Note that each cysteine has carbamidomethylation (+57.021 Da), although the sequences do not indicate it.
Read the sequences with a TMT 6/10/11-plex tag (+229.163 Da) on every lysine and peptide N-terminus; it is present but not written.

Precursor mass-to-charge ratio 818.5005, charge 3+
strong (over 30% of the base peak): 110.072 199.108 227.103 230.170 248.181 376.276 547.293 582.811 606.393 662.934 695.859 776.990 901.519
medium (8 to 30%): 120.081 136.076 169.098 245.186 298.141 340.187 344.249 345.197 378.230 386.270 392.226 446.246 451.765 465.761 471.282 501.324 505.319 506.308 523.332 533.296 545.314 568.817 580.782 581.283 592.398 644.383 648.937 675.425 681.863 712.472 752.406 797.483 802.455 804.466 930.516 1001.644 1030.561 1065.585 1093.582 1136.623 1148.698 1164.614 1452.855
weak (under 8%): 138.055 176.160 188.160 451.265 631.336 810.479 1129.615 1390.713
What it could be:
#1 DTVVKPLLVEPEGIEK: 0.99
PTMs: only the fixed ones; Elemental formula: C104[13C]12H196N21[15N]3O32; Calculated monoisotopic mass: 2452.4761 Da; Intensity explained: 36%; Bonds covered: 13 of 15; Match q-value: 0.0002; Organism: Canis lupus; Residues whose order the peaks leave open: P6-L7, G13-I14
Peak assignments: whole tag = 230.17 | y6 = 901.52 | y1 = 376.28 | b7^2 = 606.39 | b10^2 = 776.99 | b8^2 = 662.93 | b5^2 = 501.32 | y2 = 505.32 | b9^2 = 712.47 | y4 = 675.43 | b1 = 345.20 | b3 = 545.31 | y7 = 1030.56 | b4 = 644.38 | b2 = 446.25 | y5 = 804.47 | y11 = 1452.86 | b5 = 1001.64 | y6^2 = 451.27

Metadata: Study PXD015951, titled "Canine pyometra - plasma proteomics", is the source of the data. The biological material was derived from Canis lupus familiaris. Experimental condition: material: blood plasma. Protein cleavage by trypsin. MS used: Q Exactive Plus.